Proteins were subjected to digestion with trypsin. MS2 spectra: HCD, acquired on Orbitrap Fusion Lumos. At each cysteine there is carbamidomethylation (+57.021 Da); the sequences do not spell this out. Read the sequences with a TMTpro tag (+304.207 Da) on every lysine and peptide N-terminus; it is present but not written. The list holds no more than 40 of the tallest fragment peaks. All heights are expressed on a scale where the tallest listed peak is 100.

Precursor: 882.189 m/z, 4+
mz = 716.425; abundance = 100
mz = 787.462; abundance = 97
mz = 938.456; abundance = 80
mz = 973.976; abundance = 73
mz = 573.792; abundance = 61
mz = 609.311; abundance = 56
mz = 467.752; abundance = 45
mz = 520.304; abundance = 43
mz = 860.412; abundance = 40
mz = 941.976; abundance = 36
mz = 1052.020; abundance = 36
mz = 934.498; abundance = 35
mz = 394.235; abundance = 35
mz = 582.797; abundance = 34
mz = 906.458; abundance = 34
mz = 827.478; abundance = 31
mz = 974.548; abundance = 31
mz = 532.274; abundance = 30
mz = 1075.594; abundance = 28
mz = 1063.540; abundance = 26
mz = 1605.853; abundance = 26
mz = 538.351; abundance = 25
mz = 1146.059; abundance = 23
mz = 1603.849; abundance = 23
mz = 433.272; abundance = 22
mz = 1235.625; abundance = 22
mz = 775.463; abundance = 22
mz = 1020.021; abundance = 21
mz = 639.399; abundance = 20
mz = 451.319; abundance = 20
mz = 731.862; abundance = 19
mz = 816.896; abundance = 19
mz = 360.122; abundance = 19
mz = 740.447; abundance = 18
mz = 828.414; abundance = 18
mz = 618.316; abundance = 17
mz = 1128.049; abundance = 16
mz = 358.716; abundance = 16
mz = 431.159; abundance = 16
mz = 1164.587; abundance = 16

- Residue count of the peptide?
  Residues: 29.

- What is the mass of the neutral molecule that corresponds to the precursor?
  Neutral mass: 3524.727 Da; formula: (m/z − 1.00728) × 4.

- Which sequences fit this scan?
  QSPVAM(ox)ETASTGVAGVSSAM(ox)DHTFSTTSK (confidence 0.99)

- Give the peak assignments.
  b1 433.272, y1 451.319, b2 520.304, y2 538.351, y3 639.399, b4 716.425, y4 740.447, b5 787.462, y12²⁺ 816.896, y5 827.478, y13-CH4SO²⁺ 828.414, y13²⁺ 860.412, y15-CH4SO²⁺ 906.458, b6 934.498, y15²⁺ 938.456, y16-CH4SO²⁺ 941.976, y16²⁺ 973.976, y6 974.548, y18-CH4SO²⁺ 1020.021, y18²⁺ 1052.020, b7 1063.540, y7 1075.594, y20²⁺ 1146.059, b8 1164.587, b9 1235.625